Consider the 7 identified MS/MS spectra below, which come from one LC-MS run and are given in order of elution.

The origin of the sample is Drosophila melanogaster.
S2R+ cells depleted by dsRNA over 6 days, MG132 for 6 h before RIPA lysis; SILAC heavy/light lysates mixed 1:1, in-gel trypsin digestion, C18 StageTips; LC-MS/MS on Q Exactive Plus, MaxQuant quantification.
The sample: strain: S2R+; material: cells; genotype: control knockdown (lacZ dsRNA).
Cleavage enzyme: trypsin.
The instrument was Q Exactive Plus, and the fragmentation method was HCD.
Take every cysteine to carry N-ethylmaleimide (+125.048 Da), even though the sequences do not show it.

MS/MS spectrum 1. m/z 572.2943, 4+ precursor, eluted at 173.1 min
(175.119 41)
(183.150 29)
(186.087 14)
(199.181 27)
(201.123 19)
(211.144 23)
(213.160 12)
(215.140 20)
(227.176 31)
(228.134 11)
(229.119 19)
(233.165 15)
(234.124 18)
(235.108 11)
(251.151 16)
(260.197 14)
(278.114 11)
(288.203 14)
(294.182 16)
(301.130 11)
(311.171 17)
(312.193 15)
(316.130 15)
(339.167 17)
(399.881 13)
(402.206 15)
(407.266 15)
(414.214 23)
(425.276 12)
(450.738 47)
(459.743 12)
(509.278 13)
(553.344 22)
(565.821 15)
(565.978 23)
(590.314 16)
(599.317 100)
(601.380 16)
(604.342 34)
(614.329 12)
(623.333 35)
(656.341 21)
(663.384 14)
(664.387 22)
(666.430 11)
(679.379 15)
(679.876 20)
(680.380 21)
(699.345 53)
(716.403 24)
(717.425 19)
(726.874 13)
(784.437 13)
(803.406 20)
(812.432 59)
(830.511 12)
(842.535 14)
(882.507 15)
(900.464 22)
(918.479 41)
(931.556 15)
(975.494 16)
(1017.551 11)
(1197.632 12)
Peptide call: LHYVGELYNPW(+31.99)SEIGHVIK, 90%
From protein: Regulator of nonsense transcripts 1 homolog (Upf1, Q9VYS3) | Protein's organism: Drosophila melanogaster
Explained peaks:
(175.119 41) ?
(183.150 29) ?
(186.087 14) ?
(199.181 27) ?
(201.123 19) ?
(211.144 23) ?
(213.160 12) ?
(215.140 20) ?
(227.176 31) ?
(228.134 11) ?
(229.119 19) ?
(233.165 15) ?
(234.124 18) ?
(235.108 11) ?
(251.151 16) b2
(260.197 14) y2
(278.114 11) ?
(288.203 14) ?
(294.182 16) ?
(301.130 11) ?
(311.171 17) ?
(312.193 15) ?
(316.130 15) ?
(339.167 17) ?
(399.881 13) y10(3+)
(402.206 15) ?
(407.266 15) ?
(414.214 23) b3
(425.276 12) ?
(450.738 47) ?
(459.743 12) ?
(509.278 13) ?
(553.344 22) y5
(565.821 15) ?
(565.978 23) ?
(590.314 16) y10-18(2+)
(599.317 100) y10(2+)
(601.380 16) ?
(604.342 34) ?
(614.329 12) ?
(623.333 35) ?
(656.341 21) y11(2+)
(663.384 14) ?
(664.387 22) ?
(666.430 11) y6
(679.379 15) ?
(679.876 20) ?
(680.380 21) ?
(699.345 53) b6
(716.403 24) ?
(717.425 19) ?
(726.874 13) ?
(784.437 13) a7
(803.406 20) ?
(812.432 59) b7
(830.511 12) ?
(842.535 14) ?
(882.507 15) y8
(900.464 22) ?
(918.479 41) ?
(931.556 15) ?
(975.494 16) b8
(1017.551 11) ?
(1197.632 12) y10

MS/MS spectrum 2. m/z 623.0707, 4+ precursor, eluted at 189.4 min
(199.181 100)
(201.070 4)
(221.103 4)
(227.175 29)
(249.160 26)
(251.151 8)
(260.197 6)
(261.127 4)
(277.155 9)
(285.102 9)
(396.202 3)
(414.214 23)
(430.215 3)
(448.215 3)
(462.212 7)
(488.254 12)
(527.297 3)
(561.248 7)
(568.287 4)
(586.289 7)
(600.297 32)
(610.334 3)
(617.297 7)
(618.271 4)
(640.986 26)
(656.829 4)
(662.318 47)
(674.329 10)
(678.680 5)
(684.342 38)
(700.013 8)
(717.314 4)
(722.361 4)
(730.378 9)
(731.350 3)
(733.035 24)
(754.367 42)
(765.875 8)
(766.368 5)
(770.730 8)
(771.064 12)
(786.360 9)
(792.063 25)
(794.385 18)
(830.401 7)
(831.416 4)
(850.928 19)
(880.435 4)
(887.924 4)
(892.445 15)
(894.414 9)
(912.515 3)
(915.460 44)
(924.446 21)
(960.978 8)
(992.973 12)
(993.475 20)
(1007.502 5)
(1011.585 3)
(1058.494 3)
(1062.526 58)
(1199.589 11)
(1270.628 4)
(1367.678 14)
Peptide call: LLYIHM(+15.99)LGYPAHFGQLECLK as its M+2 isotope, 99%
From protein: AP-1 complex subunit gamma (AP-1gamma, Q7KVR8) | Protein's organism: Drosophila melanogaster
Explained peaks:
(199.181 100) a2
(201.070 4) ?
(221.103 4) ?
(227.175 29) b2
(249.160 26) internal LY-28
(251.151 8) internal IH
(260.197 6) y2
(261.127 4) internal M(+15.99)L
(277.155 9) internal LY
(285.102 9) internal HM(+15.99)
(396.202 3) ?
(414.214 23) internal YIH
(430.215 3) ?
(448.215 3) ?
(462.212 7) ?
(488.254 12) y3
(527.297 3) internal LYIH
(561.248 7) internal YIHM(+15.99)
(568.287 4) ?
(586.289 7) ?
(600.297 32) y9(2+)
(610.334 3) ?
(617.297 7) y4
(618.271 4) ?
(640.986 26) ?
(656.829 4) ?
(662.318 47) y16(3+)
(674.329 10) ?
(678.680 5) ?
(684.342 38) y11(2+)
(700.013 8) y17(3+)
(717.314 4) ?
(722.361 4) ?
(730.378 9) y5
(731.350 3) ?
(733.035 24) ?
(754.367 42) y18(3+)
(765.875 8) y12(2+)
(766.368 5) ?
(770.730 8) ?
(771.064 12) ?
(786.360 9) ?
(792.063 25) y19(3+)
(794.385 18) y13(2+)
(830.401 7) ?
(831.416 4) ?
(850.928 19) y14(2+)
(880.435 4) ?
(887.924 4) ?
(892.445 15) y15-64(2+)
(894.414 9) ?
(912.515 3) ?
(915.460 44) y7
(924.446 21) y15(2+)
(960.978 8) y16-64(2+)
(992.973 12) y16(2+)
(993.475 20) y16(2+) 13C
(1007.502 5) ?
(1011.585 3) ?
(1058.494 3) ?
(1062.526 58) y8
(1199.589 11) y9
(1270.628 4) y10
(1367.678 14) y11

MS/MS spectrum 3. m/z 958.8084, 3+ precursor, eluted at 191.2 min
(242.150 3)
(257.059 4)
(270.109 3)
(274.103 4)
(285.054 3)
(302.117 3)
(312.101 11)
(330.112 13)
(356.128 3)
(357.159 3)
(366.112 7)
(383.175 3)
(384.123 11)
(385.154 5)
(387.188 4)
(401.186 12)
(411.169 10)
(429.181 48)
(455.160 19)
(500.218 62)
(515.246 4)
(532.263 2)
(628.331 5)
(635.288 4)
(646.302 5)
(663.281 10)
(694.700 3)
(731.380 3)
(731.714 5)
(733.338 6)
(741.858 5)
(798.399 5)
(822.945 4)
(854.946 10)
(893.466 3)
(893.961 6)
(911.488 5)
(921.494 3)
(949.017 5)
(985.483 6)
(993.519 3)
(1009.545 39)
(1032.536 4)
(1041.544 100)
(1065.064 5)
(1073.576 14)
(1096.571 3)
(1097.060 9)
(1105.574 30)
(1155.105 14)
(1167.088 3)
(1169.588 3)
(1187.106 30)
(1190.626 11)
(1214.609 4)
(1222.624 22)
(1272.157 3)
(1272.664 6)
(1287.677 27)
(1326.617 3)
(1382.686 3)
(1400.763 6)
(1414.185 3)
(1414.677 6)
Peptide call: CTVAYQPYLLIRPEDNM(+15.99)HLEVAR as its M+2 isotope, 98%
Explained peaks:
(242.150 3) ?
(257.059 4) ?
(270.109 3) ?
(274.103 4) ?
(285.054 3) ?
(302.117 3) a2
(312.101 11) b2-18
(330.112 13) b2
(356.128 3) ?
(357.159 3) ?
(366.112 7) ?
(383.175 3) ?
(384.123 11) ?
(385.154 5) ?
(387.188 4) ?
(401.186 12) a3
(411.169 10) b3-18
(429.181 48) b3
(455.160 19) ?
(500.218 62) b4
(515.246 4) ?
(532.263 2) ?
(628.331 5) ?
(635.288 4) a5
(646.302 5) ?
(663.281 10) b5
(694.700 3) ?
(731.380 3) ?
(731.714 5) ?
(733.338 6) ?
(741.858 5) y12(2+)
(798.399 5) y13(2+)
(822.945 4) y14-64(2+)
(854.946 10) y14(2+)
(893.466 3) ?
(893.961 6) ?
(911.488 5) y15(2+)
(921.494 3) y8-64
(949.017 5) ?
(985.483 6) y8
(993.519 3) ?
(1009.545 39) y17-64(2+)
(1032.536 4) y17-18(2+)
(1041.544 100) y17(2+)
(1065.064 5) ?
(1073.576 14) y18-64(2+)
(1096.571 3) y18-18(2+)
(1097.060 9) y18-17(2+)
(1105.574 30) y18(2+)
(1155.105 14) y19-64(2+)
(1167.088 3) ?
(1169.588 3) ?
(1187.106 30) y19(2+)
(1190.626 11) y20-64(2+)
(1214.609 4) ?
(1222.624 22) y20(2+)
(1272.157 3) y21(2+)
(1272.664 6) y21(2+) 13C
(1287.677 27) ?
(1326.617 3) y11
(1382.686 3) ?
(1400.763 6) ?
(1414.185 3) ?
(1414.677 6) ?

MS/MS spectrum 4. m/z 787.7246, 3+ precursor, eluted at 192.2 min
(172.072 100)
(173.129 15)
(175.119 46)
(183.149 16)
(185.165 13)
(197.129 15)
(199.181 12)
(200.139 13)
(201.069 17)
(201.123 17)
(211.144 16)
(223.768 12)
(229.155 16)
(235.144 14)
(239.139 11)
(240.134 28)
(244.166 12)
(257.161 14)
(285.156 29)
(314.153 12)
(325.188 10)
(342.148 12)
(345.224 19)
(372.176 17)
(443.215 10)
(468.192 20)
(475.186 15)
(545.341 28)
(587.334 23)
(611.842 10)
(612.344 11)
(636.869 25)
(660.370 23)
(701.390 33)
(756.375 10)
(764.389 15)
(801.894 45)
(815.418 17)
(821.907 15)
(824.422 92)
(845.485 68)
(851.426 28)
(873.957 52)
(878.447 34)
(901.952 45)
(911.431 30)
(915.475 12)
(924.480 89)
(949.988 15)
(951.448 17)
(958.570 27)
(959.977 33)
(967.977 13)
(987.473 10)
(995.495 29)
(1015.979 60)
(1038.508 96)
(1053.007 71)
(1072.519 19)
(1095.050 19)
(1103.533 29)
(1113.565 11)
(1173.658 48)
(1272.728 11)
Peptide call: (+42.01)-ITDAYLDQYLWYEADKRR, 85%; or none of these, 15%
From protein: Pre-mRNA-processing-splicing factor 8 (Prp8, A1Z8U0) | Protein's organism: Drosophila melanogaster
Explained peaks:
(172.072 100) ?
(173.129 15) ?
(175.119 46) y1
(183.149 16) ?
(185.165 13) ?
(197.129 15) ?
(199.181 12) ?
(200.139 13) ?
(201.069 17) ?
(201.123 17) ?
(211.144 16) ?
(223.768 12) ?
(229.155 16) a2
(235.144 14) ?
(239.139 11) b2-18
(240.134 28) ?
(244.166 12) ?
(257.161 14) ?
(285.156 29) ?
(314.153 12) ?
(325.188 10) ?
(342.148 12) ?
(345.224 19) ?
(372.176 17) b3
(443.215 10) b4
(468.192 20) ?
(475.186 15) ?
(545.341 28) ?
(587.334 23) ?
(611.842 10) ?
(612.344 11) ?
(636.869 25) ?
(660.370 23) ?
(701.390 33) ?
(756.375 10) ?
(764.389 15) y11(2+)
(801.894 45) ?
(815.418 17) ?
(821.907 15) y12(2+)
(824.422 92) ?
(845.485 68) ?
(851.426 28) ?
(873.957 52) ?
(878.447 34) y13(2+)
(901.952 45) ?
(911.431 30) ?
(915.475 12) ?
(924.480 89) ?
(949.988 15) ?
(951.448 17) ?
(958.570 27) ?
(959.977 33) y14(2+)
(967.977 13) ?
(987.473 10) ?
(995.495 29) y15(2+)
(1015.979 60) b16(2+)
(1038.508 96) ?
(1053.007 71) y16(2+)
(1072.519 19) ?
(1095.050 19) ?
(1103.533 29) y17(2+)
(1113.565 11) ?
(1173.658 48) ?
(1272.728 11) ?

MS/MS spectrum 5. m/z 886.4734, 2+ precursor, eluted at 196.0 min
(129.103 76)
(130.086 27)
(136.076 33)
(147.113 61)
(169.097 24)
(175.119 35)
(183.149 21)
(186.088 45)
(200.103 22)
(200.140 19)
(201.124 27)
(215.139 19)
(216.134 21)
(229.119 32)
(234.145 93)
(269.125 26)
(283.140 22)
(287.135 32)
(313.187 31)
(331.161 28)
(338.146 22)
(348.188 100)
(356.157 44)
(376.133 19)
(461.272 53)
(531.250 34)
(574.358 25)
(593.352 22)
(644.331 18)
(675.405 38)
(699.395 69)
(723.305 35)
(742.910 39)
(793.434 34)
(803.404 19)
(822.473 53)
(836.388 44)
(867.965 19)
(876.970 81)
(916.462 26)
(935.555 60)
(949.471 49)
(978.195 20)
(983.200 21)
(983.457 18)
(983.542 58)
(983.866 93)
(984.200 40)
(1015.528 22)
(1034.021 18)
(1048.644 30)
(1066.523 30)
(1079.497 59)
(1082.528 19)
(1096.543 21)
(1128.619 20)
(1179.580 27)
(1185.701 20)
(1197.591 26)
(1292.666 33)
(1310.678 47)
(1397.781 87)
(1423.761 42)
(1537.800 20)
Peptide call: ANTSPDHIIFTLLNSK as its M+1 isotope, 99%
From protein: Disco-interacting protein 2 (DIP2, Q9W0S9) | Protein's organism: Drosophila melanogaster
Explained peaks:
(129.103 76) y1-18
(130.086 27) y1-17
(136.076 33) ?
(147.113 61) y1
(169.097 24) ?
(175.119 35) ?
(183.149 21) ?
(186.088 45) b2
(200.103 22) ?
(200.140 19) ?
(201.124 27) ?
(215.139 19) internal TL
(216.134 21) y2-18
(229.119 32) ?
(234.145 93) y2
(269.125 26) b3-18
(283.140 22) ?
(287.135 32) b3
(313.187 31) ?
(331.161 28) y3-17
(338.146 22) ?
(348.188 100) y3
(356.157 44) b4-18
(376.133 19) ?
(461.272 53) y4
(531.250 34) ?
(574.358 25) y5
(593.352 22) y10(2+)
(644.331 18) ?
(675.405 38) y6
(699.395 69) y12(2+)
(723.305 35) b7
(742.910 39) y13(2+)
(793.434 34) y14(2+)
(803.404 19) ?
(822.473 53) y7
(836.388 44) b8
(867.965 19) ?
(876.970 81) p-18(2+)
(916.462 26) ?
(935.555 60) y8
(949.471 49) b9
(978.195 20) ?
(983.200 21) ?
(983.457 18) ?
(983.542 58) ?
(983.866 93) ?
(984.200 40) ?
(1015.528 22) ?
(1034.021 18) ?
(1048.644 30) y9
(1066.523 30) ?
(1079.497 59) ?
(1082.528 19) ?
(1096.543 21) b10
(1128.619 20) ?
(1179.580 27) b11-18
(1185.701 20) y10
(1197.591 26) b11
(1292.666 33) b12-18
(1310.678 47) b12
(1397.781 87) y12
(1423.761 42) b13
(1537.800 20) b14

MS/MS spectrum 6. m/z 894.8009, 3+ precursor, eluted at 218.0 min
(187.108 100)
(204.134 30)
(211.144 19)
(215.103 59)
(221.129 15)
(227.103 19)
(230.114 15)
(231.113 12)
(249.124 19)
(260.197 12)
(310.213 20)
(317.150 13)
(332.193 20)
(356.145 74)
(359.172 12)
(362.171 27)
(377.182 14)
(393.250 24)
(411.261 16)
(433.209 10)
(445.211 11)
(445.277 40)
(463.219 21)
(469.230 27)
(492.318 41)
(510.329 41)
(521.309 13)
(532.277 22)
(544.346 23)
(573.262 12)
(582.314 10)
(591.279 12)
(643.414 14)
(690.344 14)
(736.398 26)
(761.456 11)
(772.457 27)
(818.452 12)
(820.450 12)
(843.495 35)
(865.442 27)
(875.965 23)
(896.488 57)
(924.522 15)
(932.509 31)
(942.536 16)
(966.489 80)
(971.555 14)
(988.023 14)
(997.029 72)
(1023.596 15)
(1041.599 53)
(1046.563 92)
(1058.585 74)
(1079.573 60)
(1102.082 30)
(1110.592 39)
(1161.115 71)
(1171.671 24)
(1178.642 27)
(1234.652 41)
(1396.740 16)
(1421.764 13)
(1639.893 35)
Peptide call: DVFTQVEIDTLDKVITETNAW(+3.99)LK, 85%; or none of these, 15%
Explained peaks:
(187.108 100) a2
(204.134 30) ?
(211.144 19) ?
(215.103 59) b2
(221.129 15) internal FT-28
(227.103 19) ?
(230.114 15) internal TQ
(231.113 12) internal FT-18
(249.124 19) internal FT
(260.197 12) y2
(310.213 20) ?
(317.150 13) ?
(332.193 20) ?
(356.145 74) ?
(359.172 12) internal FTQ-18
(362.171 27) b3
(377.182 14) internal FTQ
(393.250 24) ?
(411.261 16) ?
(433.209 10) ?
(445.211 11) b4-18
(445.277 40) ?
(463.219 21) b4
(469.230 27) ?
(492.318 41) ?
(510.329 41) ?
(521.309 13) y4
(532.277 22) ?
(544.346 23) ?
(573.262 12) b5-18
(582.314 10) ?
(591.279 12) b5
(643.414 14) ?
(690.344 14) b6
(736.398 26) y6
(761.456 11) ?
(772.457 27) ?
(818.452 12) y14(2+)
(820.450 12) ?
(843.495 35) ?
(865.442 27) y7
(875.965 23) y15(2+)
(896.488 57) ?
(924.522 15) ?
(932.509 31) y16(2+)
(942.536 16) ?
(966.489 80) y8
(971.555 14) ?
(988.023 14) y17-18(2+)
(997.029 72) y17(2+)
(1023.596 15) ?
(1041.599 53) ?
(1046.563 92) y18(2+)
(1058.585 74) ?
(1079.573 60) y9
(1102.082 30) y19-17(2+)
(1110.592 39) y19(2+)
(1161.115 71) y20(2+)
(1171.671 24) ?
(1178.642 27) y10
(1234.652 41) y21(2+)
(1396.740 16) ?
(1421.764 13) y12
(1639.893 35) ?

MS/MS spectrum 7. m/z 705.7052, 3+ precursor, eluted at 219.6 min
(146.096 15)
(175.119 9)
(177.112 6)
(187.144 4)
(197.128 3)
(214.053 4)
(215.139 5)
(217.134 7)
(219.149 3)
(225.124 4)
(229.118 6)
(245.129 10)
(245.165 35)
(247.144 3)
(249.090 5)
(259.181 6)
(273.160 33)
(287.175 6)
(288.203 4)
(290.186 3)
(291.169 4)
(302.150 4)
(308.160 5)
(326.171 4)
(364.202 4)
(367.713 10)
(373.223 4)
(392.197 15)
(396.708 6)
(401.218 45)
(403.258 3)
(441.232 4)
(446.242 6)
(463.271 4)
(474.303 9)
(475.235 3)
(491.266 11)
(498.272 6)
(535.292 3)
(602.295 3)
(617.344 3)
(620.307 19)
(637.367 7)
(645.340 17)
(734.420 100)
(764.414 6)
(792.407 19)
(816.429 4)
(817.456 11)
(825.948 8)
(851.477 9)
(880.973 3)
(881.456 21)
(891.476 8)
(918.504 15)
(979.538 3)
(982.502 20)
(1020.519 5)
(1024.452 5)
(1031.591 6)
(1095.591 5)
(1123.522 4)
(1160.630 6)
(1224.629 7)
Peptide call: (+26.02)-VFQPFFVELTM(+15.99)PYSVIR, 90%
From protein: Alpha-2-macroglobulin (A2M, Q7SIH1) | Protein's organism: Bos taurus
Explained peaks:
(146.096 15) ?
(175.119 9) y1
(177.112 6) ?
(187.144 4) internal LT-28
(197.128 3) internal LT-18
(214.053 4) ?
(215.139 5) internal LT
(217.134 7) internal PF-28
(219.149 3) internal FV-28
(225.124 4) ?
(229.118 6) internal VE
(245.129 10) internal PF
(245.165 35) a2
(247.144 3) internal FV
(249.090 5) internal TM(+15.99)
(259.181 6) ?
(273.160 33) b2
(287.175 6) ?
(288.203 4) y2
(290.186 3) ?
(291.169 4) ?
(302.150 4) ?
(308.160 5) ?
(326.171 4) ?
(364.202 4) ?
(367.713 10) y6(2+)
(373.223 4) a3
(392.197 15) internal PFF
(396.708 6) ?
(401.218 45) b3
(403.258 3) ?
(441.232 4) y7(2+)
(446.242 6) ?
(463.271 4) ?
(474.303 9) y4
(475.235 3) ?
(491.266 11) internal PFFV
(498.272 6) b4
(535.292 3) ?
(602.295 3) ?
(617.344 3) a5
(620.307 19) internal PFFVE
(637.367 7) y5
(645.340 17) b5
(734.420 100) y6
(764.414 6) a6
(792.407 19) b6
(816.429 4) ?
(817.456 11) y7-64
(825.948 8) ?
(851.477 9) ?
(880.973 3) ?
(881.456 21) y7
(891.476 8) b7
(918.504 15) y8-64
(979.538 3) ?
(982.502 20) y8
(1020.519 5) b8
(1024.452 5) ?
(1031.591 6) y9-64
(1095.591 5) y9
(1123.522 4) ?
(1160.630 6) y10-64
(1224.629 7) y10